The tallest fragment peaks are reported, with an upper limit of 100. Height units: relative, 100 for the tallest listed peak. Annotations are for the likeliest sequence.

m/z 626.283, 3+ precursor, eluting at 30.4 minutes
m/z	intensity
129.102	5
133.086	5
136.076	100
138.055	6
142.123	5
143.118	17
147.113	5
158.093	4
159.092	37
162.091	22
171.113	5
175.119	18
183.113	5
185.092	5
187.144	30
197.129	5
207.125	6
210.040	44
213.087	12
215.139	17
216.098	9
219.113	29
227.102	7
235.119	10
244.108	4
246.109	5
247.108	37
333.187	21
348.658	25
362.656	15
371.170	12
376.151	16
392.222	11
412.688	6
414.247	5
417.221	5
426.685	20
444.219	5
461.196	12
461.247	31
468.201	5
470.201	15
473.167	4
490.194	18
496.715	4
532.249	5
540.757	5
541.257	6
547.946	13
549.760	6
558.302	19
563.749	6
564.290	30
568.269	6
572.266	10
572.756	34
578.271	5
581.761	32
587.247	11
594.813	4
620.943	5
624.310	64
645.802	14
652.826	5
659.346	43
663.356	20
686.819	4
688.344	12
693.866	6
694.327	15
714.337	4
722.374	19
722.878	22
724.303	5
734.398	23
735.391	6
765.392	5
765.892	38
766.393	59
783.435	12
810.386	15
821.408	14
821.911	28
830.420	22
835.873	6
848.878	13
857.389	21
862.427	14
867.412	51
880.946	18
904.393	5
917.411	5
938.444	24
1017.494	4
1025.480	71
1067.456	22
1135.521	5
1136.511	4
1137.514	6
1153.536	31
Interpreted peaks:
y_1 +R	175.119
y_3 +TG	333.187
y_4 +Q	461.247
y_5 +Y	624.310
y_6 +W	810.386
y_7 +G	867.412
y_8 +A	938.444
y_9 +S	1025.480
y_10 +Q	1153.536
y_11^2 +H	645.802
y_12^2 +P	694.327
b_2 +(+26)-YG	247.108
b_3 +E	376.151
b_4 +N	490.194
b_5 +P	587.247
b_6 +H	724.303
b_6^2	362.656
b_7^2 +Q	426.685
b_8^2 +S	470.201
b_10 +AG	1067.456
y_1-NH3	158.093
y_4-NH3	444.219
y_10-H2O	1135.521
y_10-NH3	1136.511
y_10-H2O^2	568.269
y_15-NH3^2	835.873
b_4-NH3	473.167
b_8-H2O^2	461.196
b_9-H2O^2	496.715
a_1	162.091
a_2	219.113
internal PH-CO	207.125
internal QS	216.098
internal PH	235.119
internal GW	244.108
internal PHQSAG	578.271
Y immonium	136.076
W immonium	159.092
ID: (+26)-YGENPHQSAGWYQTGR
Est. probability: 50%
Alternative assignments: anything else, 50%
Observed mass: 1875.827 Da

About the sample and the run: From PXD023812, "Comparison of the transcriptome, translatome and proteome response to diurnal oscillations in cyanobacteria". The sample derives from Synechocystis sp. PCC 6803 substr. GT-I. Recorded for this sample: strain: PCC 6803 substrain GT-I; material: cells; medium: BG-11; setting: turbidostat photobioreactor, artificial day-night light regime, 7% CO2. The proteins were cleaved with trypsin. Spectra were recorded on Q Exactive HF using HCD fragmentation.